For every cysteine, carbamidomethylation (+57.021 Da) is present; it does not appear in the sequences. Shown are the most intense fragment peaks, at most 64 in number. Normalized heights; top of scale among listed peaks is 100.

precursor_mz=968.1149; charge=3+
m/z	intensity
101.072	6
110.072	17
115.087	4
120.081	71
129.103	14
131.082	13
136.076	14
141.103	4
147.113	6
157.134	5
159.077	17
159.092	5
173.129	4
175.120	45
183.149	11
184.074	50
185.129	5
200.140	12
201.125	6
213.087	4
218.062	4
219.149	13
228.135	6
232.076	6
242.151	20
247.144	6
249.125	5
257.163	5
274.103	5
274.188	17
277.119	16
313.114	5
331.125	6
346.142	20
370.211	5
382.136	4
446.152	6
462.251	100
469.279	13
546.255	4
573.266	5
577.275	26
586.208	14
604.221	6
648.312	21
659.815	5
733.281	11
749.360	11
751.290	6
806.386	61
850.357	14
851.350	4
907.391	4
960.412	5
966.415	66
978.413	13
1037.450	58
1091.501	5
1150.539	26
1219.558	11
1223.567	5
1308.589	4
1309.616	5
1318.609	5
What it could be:
1) SADGSADFVGALQVFESALACGTADGMVR: firm, 99%
PTMs: only the fixed ones | Chemical formula: C122H192N34O44S2 | Precursor error: -1.5 ppm | Cleavages seen: 21 of 28 | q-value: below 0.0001 | From protein: Mitochondrial division protein 1 (mdv1, Q7S8R5) | Taxon: Neurospora crassa | Observed mass: 2901.323 Da
Fragment matches: 175.120 = y1+, 274.188 = y2+, 462.251 = y4+, 577.275 = y5+, 648.312 = y6+, 749.360 = y7+, 806.386 = y8+, 966.415 = y9+, 1037.450 = y10+, 1150.539 = y11+, 1308.589 = y13+, 159.077 = b2+, 274.103 = b3+, 331.125 = b4+, 604.221 = b7+, 751.290 = b8+, 850.357 = b9+, 907.391 = b10+, 978.413 = b11+, 1091.501 = b12+, 1219.558 = b13+, 257.163 = y2-NH3+, 313.114 = b4-H2O+, 586.208 = b7-H2O+, 733.281 = b8-H2O+, 960.412 = b11-H2O+, 131.082 = a2+, 157.134 = AL-CO internal, 185.129 = AL internal, 200.140 = QV-CO internal, 219.149 = FV-CO internal, 228.135 = QV internal, 232.076 = AC internal, 242.151 = LQ internal, 247.144 = FV internal, 249.125 = FE-CO internal, 277.119 = FE internal, 370.211 = GALQ internal, 101.072 = immonium Q, 120.081 = immonium F

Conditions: The biological material was derived from Neurospora crassa. Experimental condition: strain: FGSC 2489; genotype: wild type; medium: Vogel's salts, pre-grown on 2% sucrose; treatment: D-xylose; dose: 2 mM; time: 2 minute. The proteins were cleaved with trypsin. For these measurements the instrument was Q Exactive.